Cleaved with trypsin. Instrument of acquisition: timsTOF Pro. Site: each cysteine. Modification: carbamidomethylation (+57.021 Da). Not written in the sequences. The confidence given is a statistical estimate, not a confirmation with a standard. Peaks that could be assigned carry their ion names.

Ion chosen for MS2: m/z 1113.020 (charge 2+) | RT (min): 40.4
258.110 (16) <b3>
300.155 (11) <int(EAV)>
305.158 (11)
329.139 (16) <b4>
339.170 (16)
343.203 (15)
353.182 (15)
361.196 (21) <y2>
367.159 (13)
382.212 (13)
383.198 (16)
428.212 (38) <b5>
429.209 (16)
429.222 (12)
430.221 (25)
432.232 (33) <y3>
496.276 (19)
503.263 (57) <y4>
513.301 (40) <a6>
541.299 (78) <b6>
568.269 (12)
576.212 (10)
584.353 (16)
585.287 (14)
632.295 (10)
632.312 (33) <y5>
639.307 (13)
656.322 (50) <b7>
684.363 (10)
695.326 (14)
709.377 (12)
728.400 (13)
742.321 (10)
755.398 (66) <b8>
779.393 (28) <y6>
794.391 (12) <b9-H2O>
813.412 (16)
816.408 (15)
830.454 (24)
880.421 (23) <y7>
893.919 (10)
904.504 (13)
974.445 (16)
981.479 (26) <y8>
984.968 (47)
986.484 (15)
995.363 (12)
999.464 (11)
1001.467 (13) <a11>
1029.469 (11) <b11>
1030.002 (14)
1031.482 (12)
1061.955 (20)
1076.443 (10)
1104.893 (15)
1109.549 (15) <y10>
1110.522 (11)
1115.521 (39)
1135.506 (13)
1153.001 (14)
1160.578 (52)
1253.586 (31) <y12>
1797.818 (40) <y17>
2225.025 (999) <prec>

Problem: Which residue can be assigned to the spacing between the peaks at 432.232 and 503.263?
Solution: The distance between the peaks is 71.031, which fits the residue mass of alanine (A), 71.037.

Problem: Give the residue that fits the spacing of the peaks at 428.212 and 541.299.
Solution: Spacing 113.087 -> leucine or isoleucine (L/I), residue mass 113.084.

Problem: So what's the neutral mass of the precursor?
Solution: It is 2224.025 Da, since (m/z − 1.00728) × 2 gives that value.

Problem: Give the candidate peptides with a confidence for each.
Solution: {"AGEAVLDVGCGSGATTFEAAWR": 0.99}

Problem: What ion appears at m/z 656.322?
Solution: The peak at m/z 656.322 is b7: the first 7 residues (AGEAVLD), charge 1+.

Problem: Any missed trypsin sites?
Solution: Zero.

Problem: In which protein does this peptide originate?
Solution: Methyltransferase (CCNA_03610, A0A0H3CDJ7), residues 45 to 66.